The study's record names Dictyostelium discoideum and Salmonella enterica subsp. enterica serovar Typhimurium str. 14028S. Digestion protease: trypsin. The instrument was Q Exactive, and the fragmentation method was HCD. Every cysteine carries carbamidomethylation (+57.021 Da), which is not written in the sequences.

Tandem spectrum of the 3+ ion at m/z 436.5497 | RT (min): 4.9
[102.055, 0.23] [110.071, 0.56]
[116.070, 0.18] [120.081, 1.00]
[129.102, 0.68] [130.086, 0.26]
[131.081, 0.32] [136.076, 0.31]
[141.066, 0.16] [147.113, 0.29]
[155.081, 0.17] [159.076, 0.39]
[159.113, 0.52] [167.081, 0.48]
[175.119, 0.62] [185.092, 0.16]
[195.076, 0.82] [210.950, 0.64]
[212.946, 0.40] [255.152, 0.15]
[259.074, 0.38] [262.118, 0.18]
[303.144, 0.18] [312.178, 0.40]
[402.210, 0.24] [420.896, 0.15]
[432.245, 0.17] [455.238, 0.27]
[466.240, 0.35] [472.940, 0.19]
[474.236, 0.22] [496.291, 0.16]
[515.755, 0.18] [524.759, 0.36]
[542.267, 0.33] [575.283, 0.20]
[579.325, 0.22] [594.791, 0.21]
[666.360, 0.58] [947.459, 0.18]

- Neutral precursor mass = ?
  1306.627 Da; that is (m/z − 1.00728) times 3.

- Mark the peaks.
  * 175.119 = y1
* 466.240 = y3
* 579.325 = y4
* 666.360 = y5
* 402.210 = y6++
* 947.459 = y8
* 474.236 = y8++
* 524.759 = y9++
* 575.283 = y10++
* 159.076 = b2
* 515.755 = y9-H2O++
* 594.791 = y11-H2O++
* 141.066 = b2-H2O
* 131.081 = a2
* 110.071 = immonium H
* 136.076 = immonium Y

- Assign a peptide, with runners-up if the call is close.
  TGTTGSHSIYQR
How sure: 0.99

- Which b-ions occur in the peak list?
  b2.

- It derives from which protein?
  GTPase-activating Rap/Ran-GAP domain-like protein 3 (DDB_G0284065, Q54Q75, Dictyostelium discoideum), residues 208 to 219.

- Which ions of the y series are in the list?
  y1, y3, y4, y5, y6, y8, y9 and y10.